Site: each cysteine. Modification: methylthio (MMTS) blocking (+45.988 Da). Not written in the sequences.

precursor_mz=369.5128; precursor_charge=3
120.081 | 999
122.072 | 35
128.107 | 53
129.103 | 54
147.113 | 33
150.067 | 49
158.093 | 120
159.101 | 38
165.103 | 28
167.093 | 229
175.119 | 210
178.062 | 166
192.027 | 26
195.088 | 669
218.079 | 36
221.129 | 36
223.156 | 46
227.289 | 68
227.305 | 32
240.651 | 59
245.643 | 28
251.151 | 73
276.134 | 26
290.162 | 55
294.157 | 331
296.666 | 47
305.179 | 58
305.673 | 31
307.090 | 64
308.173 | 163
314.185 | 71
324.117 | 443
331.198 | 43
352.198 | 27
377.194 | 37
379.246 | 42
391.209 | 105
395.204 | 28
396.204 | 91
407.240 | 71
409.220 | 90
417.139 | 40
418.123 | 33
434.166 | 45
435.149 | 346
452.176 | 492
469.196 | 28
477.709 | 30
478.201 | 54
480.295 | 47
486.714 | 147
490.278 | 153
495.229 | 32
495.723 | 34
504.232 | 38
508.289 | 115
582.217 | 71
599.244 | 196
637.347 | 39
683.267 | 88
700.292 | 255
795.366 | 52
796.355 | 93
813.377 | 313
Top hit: VGHLTFQCR
Posterior probability: 0.99
Modifications: only the fixed ones; Formula: C47H75N15O12S2; Explained intensity: 80%; Bond coverage: 7 of 8; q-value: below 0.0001; Observed mass: 1105.517 Da; Order taken from the database: G2-H3
Peaks accounted for:
- F immonium, 120.081
- a2, 129.103
- y1-NH3, 158.093
- int GH-CO, 167.093
- y1, 175.119
- int GH, 195.088
- y3-NH3++, 218.079
- int HL-CO, 223.156
- b5-H2O++, 245.643
- int HL, 251.151
- int FQ, 276.134
- b3, 294.157
- y2-NH3, 307.090
- int GHL, 308.173
- y2, 324.117
- int HLT, 352.198
- a4, 379.246
- b4, 407.240
- int GHLT, 409.220
- y3-H2O, 434.166
- y3-NH3, 435.149
- y3, 452.176
- a5, 480.295
- b5-H2O, 490.278
- y8-H2O++, 495.229
- y8-NH3++, 495.723
- y8++, 504.232
- b5, 508.289
- y4-NH3, 582.217
- y4, 599.244
- b6-H2O, 637.347
- y5-NH3, 683.267
- y5, 700.292
- y6-H2O, 795.366
- y6-NH3, 796.355
- y6, 813.377

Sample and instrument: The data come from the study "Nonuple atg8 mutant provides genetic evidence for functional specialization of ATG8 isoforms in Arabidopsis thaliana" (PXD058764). Sample species: Arabidopsis thaliana. Experimental condition: strain: Col-0; material: seedlings, 7-day-old; extract: streptavidin pull-down of biotinylated proteins, on-bead trypsin digest. Digest: trypsin. Fragmentation was carried out by HCD, with Orbitrap Exploris 480 as the instrument.